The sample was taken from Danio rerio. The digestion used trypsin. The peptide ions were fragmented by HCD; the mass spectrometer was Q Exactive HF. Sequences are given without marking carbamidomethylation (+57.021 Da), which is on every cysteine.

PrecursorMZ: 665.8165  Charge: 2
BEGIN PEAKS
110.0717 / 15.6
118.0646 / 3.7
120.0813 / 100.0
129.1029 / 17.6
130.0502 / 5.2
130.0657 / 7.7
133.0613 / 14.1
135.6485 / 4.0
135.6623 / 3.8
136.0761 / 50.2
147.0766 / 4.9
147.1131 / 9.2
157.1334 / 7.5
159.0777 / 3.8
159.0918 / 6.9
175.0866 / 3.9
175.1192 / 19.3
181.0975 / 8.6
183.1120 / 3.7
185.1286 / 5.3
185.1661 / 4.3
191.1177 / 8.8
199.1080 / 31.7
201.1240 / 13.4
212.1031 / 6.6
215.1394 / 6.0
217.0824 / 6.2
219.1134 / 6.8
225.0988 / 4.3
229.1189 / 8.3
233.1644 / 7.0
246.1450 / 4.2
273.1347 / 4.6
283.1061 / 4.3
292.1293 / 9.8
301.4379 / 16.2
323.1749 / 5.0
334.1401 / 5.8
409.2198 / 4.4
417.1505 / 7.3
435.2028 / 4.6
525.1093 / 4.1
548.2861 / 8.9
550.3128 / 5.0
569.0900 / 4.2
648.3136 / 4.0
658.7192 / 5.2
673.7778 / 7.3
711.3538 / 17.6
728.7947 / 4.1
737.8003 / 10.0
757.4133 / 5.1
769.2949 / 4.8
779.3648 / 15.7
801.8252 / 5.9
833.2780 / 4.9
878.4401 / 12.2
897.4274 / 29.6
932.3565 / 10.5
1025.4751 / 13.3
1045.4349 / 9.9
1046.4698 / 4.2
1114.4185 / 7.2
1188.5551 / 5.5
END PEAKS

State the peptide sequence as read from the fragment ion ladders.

The precursor at m/z 665.8165 with charge 2+ has a neutral mass of 1329.618 Da.

y fragments, read from the C-terminus, starting with one water and one proton (19.018):
y1 175.1192: +156.1014 = R
y3 435.2028: +260.0836 = a gap that fits E + M (order open)
y4 548.2861: +113.0833 = L/I
y5 711.3538: +163.0677 = Y
y6 897.4274: +186.0736 = W
y7 1025.4751: +128.0477 = Q
y8 1188.5551: +163.0800 = Y
Mass difference, last y ion to MH+: 142.07 = tentatively A + A

The steps fix {142.07}YQWYL{260.0836}R, where a mass stands for residues that they leave open. I and L are not distinguished.

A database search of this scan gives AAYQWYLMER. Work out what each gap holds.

- AA: calculated 142.074, observed 142.07
- ME: calculated 260.083, observed 260.0836
The whole peptide comes to 1329.618 Da, against 1329.618 measured.

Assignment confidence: 99%
Annotated peaks:
Y immonium	136.0761
W immonium	159.0918
y1+	175.1192
y3+	435.2028
y4+	548.2861
y5+	711.3538
y6+	897.4274
y7+	1025.4751
y8+	1188.5551